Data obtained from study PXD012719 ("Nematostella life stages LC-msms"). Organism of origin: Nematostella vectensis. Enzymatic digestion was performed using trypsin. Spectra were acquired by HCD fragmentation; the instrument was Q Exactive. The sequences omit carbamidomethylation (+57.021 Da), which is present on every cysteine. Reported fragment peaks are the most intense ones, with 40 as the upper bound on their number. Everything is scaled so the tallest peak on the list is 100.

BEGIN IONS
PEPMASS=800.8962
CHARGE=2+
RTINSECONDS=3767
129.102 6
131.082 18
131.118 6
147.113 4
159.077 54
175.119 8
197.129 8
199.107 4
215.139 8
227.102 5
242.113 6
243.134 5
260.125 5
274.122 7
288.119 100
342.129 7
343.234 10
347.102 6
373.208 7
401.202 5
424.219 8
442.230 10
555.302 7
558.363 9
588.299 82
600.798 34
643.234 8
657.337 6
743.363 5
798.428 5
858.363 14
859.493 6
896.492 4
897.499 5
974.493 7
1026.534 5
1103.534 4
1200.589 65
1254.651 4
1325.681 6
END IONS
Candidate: SAEIPEDWDSKPVK
Confidence: 99%
Modifications: none; Chemical formula: C71H109N17O25; Backbone bonds with an ion: 8 of 13; Source protein: Protein disulfide-isomerase (NEMVEDRAFT_v1g118540, A7SHH5); Protein positions: 354-367; Organism: Nematostella vectensis; Termini: one end was not made by the enzyme
Matched peaks: y1-H2O 129.102 | a2 131.082 | y1 147.113 | b2 159.077 | int. PV 197.129 | int. PE-CO 199.107 | int. EI-CO 215.139 | int. PE 227.102 | int. EI 243.134 | a3 260.125 | b3 288.119 | int. PED 342.129 | y3 343.234 | a4 373.208 | b4 401.202 | y5 558.363 | y10++ 600.798 | int. PEDWD 643.234 | y11++ 657.337 | y8 974.493 | y9 1103.534 | y10 1200.589